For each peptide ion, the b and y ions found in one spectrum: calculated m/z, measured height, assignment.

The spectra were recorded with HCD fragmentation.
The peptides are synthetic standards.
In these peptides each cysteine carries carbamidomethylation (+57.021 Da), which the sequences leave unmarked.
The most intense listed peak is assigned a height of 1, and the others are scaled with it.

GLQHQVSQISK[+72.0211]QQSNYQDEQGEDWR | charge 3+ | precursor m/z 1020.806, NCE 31
175.119=0.29 y_1
181.103=0.11 y_2^2
361.198=0.38 y_2
439.728=0.16 b_8^2
476.225=0.19 y_3
539.786=0.20 b_10^2
581.742=0.07 y_9^2
605.268=0.06 y_4
662.289=1.00 y_5
663.357=0.31 b_6
703.873=0.04 b_12^2
750.389=0.76 b_7
790.348=0.18 y_6
878.448=0.23 b_8
919.390=0.32 y_7
991.532=0.80 b_9
1034.417=0.49 y_8
1078.564=0.42 b_10
1162.476=0.16 y_9
1278.680=0.03 b_11
1325.539=0.29 y_10
1439.582=0.35 y_11
1654.673=0.02 y_13

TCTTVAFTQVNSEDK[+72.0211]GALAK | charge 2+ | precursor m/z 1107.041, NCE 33
147.113=0.15 y_1
218.150=0.30 y_2
331.234=0.25 y_3
402.271=0.24 y_4
459.293=0.53 y_5
659.409=0.88 y_6
774.436=0.43 y_7
903.478=0.19 y_8
990.510=0.53 y_9
1104.553=1.00 y_10
1203.622=0.59 y_11
1331.680=0.42 y_12
1432.728=0.85 y_13
1579.796=0.68 y_14
1650.833=0.88 y_15
1749.902=0.13 y_16
1850.949=0.06 y_17

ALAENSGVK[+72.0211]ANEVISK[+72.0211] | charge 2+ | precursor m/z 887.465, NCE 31
185.128=1.00 b_2
256.166=0.61 b_3
385.208=0.24 b_4
419.250=0.65 y_3
518.318=0.79 y_4
566.316=0.12 y_9^2
586.283=0.16 b_6
638.343=0.04 y_11^2
647.361=0.15 y_5
678.344=0.03 b_13^2
742.373=0.17 b_8
761.404=0.63 y_6
832.441=0.74 y_7
942.489=0.15 b_9
1013.526=0.09 b_10
1032.557=0.55 y_8
1131.626=0.23 y_9
1188.647=0.91 y_10
1275.679=0.56 y_11
1389.722=0.20 y_12
1589.802=0.06 y_14

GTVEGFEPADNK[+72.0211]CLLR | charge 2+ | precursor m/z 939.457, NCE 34
159.076=0.16 b_2
175.119=1.00 y_1
258.145=0.20 b_3
288.203=0.31 y_2
387.187=0.08 b_4
401.287=0.20 y_3
444.209=0.11 b_5
717.856=0.08 y_11^2
1491.726=0.54 y_12

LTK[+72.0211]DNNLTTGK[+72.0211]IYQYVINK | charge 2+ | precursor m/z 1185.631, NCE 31
147.113=0.37 y_1
215.139=0.01 b_2
261.156=1.00 y_2
374.240=0.53 y_3
415.255=0.13 b_3
473.308=0.23 y_4
530.282=0.19 b_4
636.372=0.23 y_5
758.368=0.27 b_6
764.430=0.24 y_6
871.452=0.23 b_7
927.493=0.35 y_7
972.500=0.04 b_8
978.507=0.03 y_16^2
1040.578=0.34 y_8
1055.557=0.06 b_17^2
1073.547=0.09 b_9
1078.565=0.03 y_17^2
1112.578=0.08 b_18^2
1130.569=0.01 b_10
1240.694=0.09 y_9
1297.715=0.16 y_10
1398.763=0.21 y_11
1443.769=0.12 b_12
1499.810=0.26 y_12
1612.895=0.10 y_13
1734.891=0.03 b_14
1840.980=0.02 y_15

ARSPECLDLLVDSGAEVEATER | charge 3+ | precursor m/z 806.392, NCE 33
158.092=0.02 b_3^2
175.119=0.22 y_1
228.146=0.06 b_2
304.162=0.05 y_2
315.178=0.04 b_3
405.209=0.12 y_3
407.697=0.09 b_7^2
465.211=0.26 b_8^2
476.246=0.25 y_4
521.753=0.27 b_9^2
541.273=0.12 b_5
578.295=0.14 b_10^2
605.289=0.29 y_5
627.829=0.03 b_11^2
685.343=0.04 b_12^2
701.304=0.12 b_6
704.357=0.43 y_6
757.369=0.14 b_14^2
814.388=0.10 b_7
833.400=0.40 y_7
904.437=0.25 y_8
929.415=1.00 b_8
961.458=0.54 y_9
971.465=0.03 b_18^2
1042.499=0.91 b_9
1048.491=0.53 y_10
1155.583=0.60 b_10
1163.517=0.92 y_11
1254.651=0.11 b_11
1262.586=0.41 y_12
1369.678=0.13 b_12
1375.670=0.08 y_13

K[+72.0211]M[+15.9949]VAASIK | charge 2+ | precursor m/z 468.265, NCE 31
147.113=0.70 y_1
260.197=0.08 y_2
347.229=1.00 y_3
348.159=0.24 b_2
395.212=0.02 b_7^2
418.266=0.08 y_4
447.227=0.09 b_3
489.303=0.16 y_5
518.264=0.05 b_4
588.372=0.23 y_6
589.301=0.03 b_5
676.333=0.04 b_6
735.407=0.05 y_7

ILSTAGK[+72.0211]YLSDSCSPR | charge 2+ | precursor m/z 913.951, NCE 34
175.119=1.00 y_1
227.175=0.70 b_2
272.172=0.63 y_2
314.207=0.26 b_3
857.409=0.23 y_15^2
1600.727=0.79 y_14

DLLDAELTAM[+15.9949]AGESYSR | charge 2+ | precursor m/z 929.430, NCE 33
175.119=1.00 y_1
229.118=0.69 b_2
342.202=0.18 b_3
457.229=0.20 b_4
512.246=0.32 y_4
698.310=0.25 y_6
769.348=0.24 y_7
916.383=0.19 y_8
987.420=0.25 y_9
1088.468=0.28 y_10
1330.594=0.21 y_12

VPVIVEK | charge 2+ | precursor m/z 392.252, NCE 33
147.113=0.46 y_1
197.128=1.00 b_2
276.155=0.51 y_2
296.197=0.08 b_3
342.718=0.83 y_6^2
375.224=0.57 y_3
409.281=0.22 b_4
488.308=0.94 y_4
587.376=0.65 y_5
684.429=0.41 y_6

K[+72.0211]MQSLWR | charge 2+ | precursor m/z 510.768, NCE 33
175.119=0.95 y_1
361.198=0.92 y_2
474.282=1.00 y_3